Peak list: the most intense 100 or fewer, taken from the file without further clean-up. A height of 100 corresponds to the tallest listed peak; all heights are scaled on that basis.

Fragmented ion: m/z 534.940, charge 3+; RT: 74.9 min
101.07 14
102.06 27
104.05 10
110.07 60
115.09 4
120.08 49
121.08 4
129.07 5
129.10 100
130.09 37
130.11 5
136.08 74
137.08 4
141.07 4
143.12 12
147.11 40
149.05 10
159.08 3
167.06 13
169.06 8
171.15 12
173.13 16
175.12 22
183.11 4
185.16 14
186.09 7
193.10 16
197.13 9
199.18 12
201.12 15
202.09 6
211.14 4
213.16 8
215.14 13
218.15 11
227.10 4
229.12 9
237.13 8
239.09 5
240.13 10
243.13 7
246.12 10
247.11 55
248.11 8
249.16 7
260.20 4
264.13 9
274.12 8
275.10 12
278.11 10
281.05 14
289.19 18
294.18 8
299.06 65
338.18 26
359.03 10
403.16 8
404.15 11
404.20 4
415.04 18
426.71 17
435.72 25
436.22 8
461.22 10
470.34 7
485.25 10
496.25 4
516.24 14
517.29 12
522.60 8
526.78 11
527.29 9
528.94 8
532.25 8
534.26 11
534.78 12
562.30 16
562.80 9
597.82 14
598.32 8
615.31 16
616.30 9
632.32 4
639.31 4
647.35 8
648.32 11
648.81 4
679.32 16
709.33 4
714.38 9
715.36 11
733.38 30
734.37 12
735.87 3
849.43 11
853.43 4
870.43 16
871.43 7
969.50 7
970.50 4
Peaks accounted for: 147.11 y1+ +K; 218.15 y2+ +A; 289.19 y3+ +A; 517.29 y5+ +ID; 632.32 y6+ +D; 733.38 y7+ +T; 870.43 y8+ +H; 435.72 y8++; 969.50 y9+ +V; 485.25 y9++; 129.10 y1-H2O+; 130.09 y1-NH3+; 201.12 y2-NH3+; 647.35 y12-NH3++; 274.12 b2-H2O+; 275.10 b2-NH3+; 403.16 b3-H2O+; 404.15 b3-NH3+; 516.24 b4-H2O+; 615.31 b5-H2O+; 616.30 b5-NH3+; 714.38 b6-H2O+; 715.36 b6-NH3+; 426.71 b7-NH3++; 648.32 b11-H2O++; 101.07 a1+; 264.13 a2+; 528.94 parent-NH3+++; 338.18 VHT internal; 102.06 imm. E; 110.07 imm. H; 136.08 imm. Y; 130.11 y1-H2O+ M+1; 137.08 imm. Y M+1; 436.22 y8++ M+1; 734.37 y7+ M+1; 871.43 y8+ M+1; 970.50 y9+ M+1
Peptide candidates:
1) QYELVVHTDIDAAK selected as M+1	90%
Formula: C71H112N18O24
Share of listed intensity explained: 51%
Taxon: Homo sapiens

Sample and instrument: Sampled organism(s): Homo sapiens. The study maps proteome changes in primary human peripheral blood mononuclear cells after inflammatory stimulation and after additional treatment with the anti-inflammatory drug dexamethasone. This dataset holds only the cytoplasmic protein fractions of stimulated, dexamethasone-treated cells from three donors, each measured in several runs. Sample conditions: material: peripheral blood mononuclear cells; treatment: inflammatory stimulation plus dexamethasone; extract: cytoplasmic proteins. Enzymatic digestion was performed using trypsin. Peptide fragmentation: HCD.